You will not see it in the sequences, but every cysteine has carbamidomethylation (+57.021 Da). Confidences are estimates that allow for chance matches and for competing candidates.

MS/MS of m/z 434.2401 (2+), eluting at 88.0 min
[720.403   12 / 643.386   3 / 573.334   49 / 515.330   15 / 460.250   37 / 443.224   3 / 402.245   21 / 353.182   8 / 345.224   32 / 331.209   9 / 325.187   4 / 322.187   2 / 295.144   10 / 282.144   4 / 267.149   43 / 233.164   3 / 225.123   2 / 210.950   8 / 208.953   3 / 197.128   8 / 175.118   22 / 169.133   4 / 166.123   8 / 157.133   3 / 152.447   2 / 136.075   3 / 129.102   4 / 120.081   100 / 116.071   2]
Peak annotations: 120.081 -> F immonium | 573.334 -> y5 | 267.149 -> a2 | 460.250 -> y4 | 345.224 -> y3 | 175.118 -> y1 | 720.403 -> y6 | 295.144 -> b2 | 443.224 -> y4-NH3
Potential peptides: {"FFIN(deam)GIR": "99%"}
Modified residues: deamidation on N4 | Elemental formula: C42H62N10O10 | Matched intensity: 73% | Backbone bonds with an ion: 5 of 6 | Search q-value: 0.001 | Neutral mass: 866.466 Da

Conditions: Protease used: trypsin. Instrument for these spectra: Q Exactive HF.